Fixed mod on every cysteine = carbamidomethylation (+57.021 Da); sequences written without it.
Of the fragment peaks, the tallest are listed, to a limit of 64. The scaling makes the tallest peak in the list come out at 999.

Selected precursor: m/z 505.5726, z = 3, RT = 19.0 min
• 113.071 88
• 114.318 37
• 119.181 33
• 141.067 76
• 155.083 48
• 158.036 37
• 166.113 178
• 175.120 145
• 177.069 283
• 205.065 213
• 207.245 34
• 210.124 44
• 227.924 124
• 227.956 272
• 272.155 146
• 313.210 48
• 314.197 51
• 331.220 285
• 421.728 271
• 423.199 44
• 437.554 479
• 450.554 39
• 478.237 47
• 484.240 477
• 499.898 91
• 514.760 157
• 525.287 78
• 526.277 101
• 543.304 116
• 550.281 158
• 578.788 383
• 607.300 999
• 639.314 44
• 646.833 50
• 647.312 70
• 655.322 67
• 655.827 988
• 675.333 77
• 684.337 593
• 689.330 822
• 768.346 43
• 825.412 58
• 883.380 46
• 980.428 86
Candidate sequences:
- M[+15.9949]GPGGAGEGLEPDRR (confidence 99%)
Theoretical neutral mass: 1513.6943 Da | Share of listed intensity explained: 78% | Cleavages seen: 10 of 14 | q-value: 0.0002 | Measured neutral mass: 1513.696 Da
Fragment annotation:
b2-CH4SO: 141.067
internal GP: 155.083
y2²⁺: 166.113
y1: 175.120
a2: 177.069
b2: 205.065
y4²⁺: 272.155
y2-H2O: 313.210
y2-NH3: 314.197
y2: 331.220
y7²⁺: 421.728
b6-CH4SO: 423.199
y13³⁺: 437.554
prec-CH4SO³⁺: 484.240
prec-NH3³⁺: 499.898
y9²⁺: 514.760
y4-H2O: 525.287
y4-NH3: 526.277
y4: 543.304
y10²⁺: 550.281
y11²⁺: 578.788
y12²⁺: 607.300
y13-NH3²⁺: 647.312
y5-NH3: 655.322
y13²⁺: 655.827
y14-H2O²⁺: 675.333
y14²⁺: 684.337
y7-NH3: 825.412

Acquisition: The study's record names Mus musculus and Heterocephalus glaber. Sample conditions: extract: in-gel tryptic digest. Cleaved with trypsin. Note that the data were acquired on Orbitrap Exploris 480 with HCD fragmentation.